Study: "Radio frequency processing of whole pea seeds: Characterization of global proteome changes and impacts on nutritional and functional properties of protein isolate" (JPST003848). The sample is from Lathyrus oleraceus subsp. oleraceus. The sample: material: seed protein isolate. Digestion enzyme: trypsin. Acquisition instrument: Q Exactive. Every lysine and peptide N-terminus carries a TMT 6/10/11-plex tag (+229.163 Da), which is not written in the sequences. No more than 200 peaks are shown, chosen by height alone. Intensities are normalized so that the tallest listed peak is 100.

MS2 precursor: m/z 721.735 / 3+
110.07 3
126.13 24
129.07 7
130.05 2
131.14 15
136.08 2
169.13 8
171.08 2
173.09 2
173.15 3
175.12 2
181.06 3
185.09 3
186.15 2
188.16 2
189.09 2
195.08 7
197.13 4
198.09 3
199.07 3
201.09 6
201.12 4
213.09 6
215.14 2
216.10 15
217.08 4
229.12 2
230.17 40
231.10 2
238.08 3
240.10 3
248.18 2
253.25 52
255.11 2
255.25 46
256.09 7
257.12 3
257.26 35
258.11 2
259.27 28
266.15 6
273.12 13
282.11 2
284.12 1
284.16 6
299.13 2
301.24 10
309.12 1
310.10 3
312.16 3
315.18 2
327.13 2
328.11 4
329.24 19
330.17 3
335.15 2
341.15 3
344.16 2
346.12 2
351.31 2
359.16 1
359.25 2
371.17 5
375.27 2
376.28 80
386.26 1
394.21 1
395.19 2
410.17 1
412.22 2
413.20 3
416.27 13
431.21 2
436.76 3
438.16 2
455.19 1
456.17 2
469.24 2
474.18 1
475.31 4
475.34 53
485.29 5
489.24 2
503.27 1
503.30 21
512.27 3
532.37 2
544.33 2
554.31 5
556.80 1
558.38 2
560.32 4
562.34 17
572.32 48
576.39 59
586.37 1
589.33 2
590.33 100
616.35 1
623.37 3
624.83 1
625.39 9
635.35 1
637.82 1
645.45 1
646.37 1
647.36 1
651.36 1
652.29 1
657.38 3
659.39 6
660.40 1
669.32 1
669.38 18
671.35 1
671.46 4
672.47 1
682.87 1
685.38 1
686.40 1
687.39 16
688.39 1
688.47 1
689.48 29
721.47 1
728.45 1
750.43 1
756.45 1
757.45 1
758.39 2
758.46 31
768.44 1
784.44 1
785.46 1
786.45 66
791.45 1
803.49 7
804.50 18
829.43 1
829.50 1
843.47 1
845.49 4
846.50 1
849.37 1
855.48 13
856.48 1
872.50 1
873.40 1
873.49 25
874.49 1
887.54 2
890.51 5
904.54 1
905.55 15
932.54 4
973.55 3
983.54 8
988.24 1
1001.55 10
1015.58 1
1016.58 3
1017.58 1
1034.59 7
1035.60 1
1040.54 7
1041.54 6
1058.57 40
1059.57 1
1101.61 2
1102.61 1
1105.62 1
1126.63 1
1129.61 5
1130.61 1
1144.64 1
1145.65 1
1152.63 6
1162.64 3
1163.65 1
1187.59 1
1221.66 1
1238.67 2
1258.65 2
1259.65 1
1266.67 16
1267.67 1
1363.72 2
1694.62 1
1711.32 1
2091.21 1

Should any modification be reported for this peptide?
No modifications to list.

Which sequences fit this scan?
VSSSPVSQGAETDLTVK, very strong, 99%

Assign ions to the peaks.
tag reporter = 126.13, internal GA = 129.07, tag reporter = 131.14, internal PV-CO = 169.13, internal AE-CO = 173.09, internal SP = 185.09, internal TD-CO = 189.09, internal PV = 197.13, internal SQ-H2O = 198.09, internal TD-H2O = 199.07, internal AE = 201.09, internal TV = 201.12, internal ET-H2O = 213.09, internal LT = 215.14, internal SQ = 216.10, internal TD = 217.08, internal DL = 229.12, tag ion = 230.17, internal ET = 231.10, internal GAE-H2O = 240.10, internal SQG-H2O = 255.11, internal QGA = 257.12, internal GAE = 258.11, internal SPV-H2O = 266.15, internal SQG = 273.12, internal SPV = 284.16, a1 = 301.24, internal TDL-H2O = 312.16, internal ETD-H2O = 328.11, b1 = 329.24, internal TDL = 330.17, internal SQGA = 344.16, internal ETD = 346.12, internal SSSP = 359.16, y1-NH3 = 359.25, y1 = 376.28, internal PVSQ = 412.22, b2 = 416.27, internal TDLT = 431.21, internal PVSQG = 469.24, a3 = 475.31, y2 = 475.34, b3-H2O = 485.29, b3 = 503.30, y3-H2O = 558.38, a4 = 562.34, b4-H2O = 572.32, y3 = 576.39, b4 = 590.33, a5 = 659.39, a5 13C = 660.40, b5-H2O = 669.38, y4-H2O = 671.46, y4-H2O 13C = 672.47, b5 = 687.39, b5 13C = 688.39, y4 = 689.48, a6 = 758.46, b6-H2O = 768.44, b6 = 786.45, y5 = 804.50, a7 = 845.49, a7 13C = 846.50, b7-H2O = 855.48, b7-H2O 13C = 856.48, b7 = 873.49, b7 13C = 874.49, y6-H2O = 887.54, y6 = 905.55, a8 = 973.55, b8-H2O = 983.54, b8 = 1001.55, y7-H2O = 1016.58, y7-H2O 13C = 1017.58, y7 = 1034.59, y7 13C = 1035.60, b9 = 1058.57, b9 13C = 1059.57, a10 = 1101.61, a10 13C = 1102.61, y8 = 1105.62, b10 = 1129.61, b10 13C = 1130.61, y9-H2O = 1144.64, y9-H2O 13C = 1145.65, y9 = 1162.64, y9 13C = 1163.65, b11 = 1258.65, b11 13C = 1259.65

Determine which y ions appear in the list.
y1, y2, y3, y4, y5, y6, y7, y8 and y9.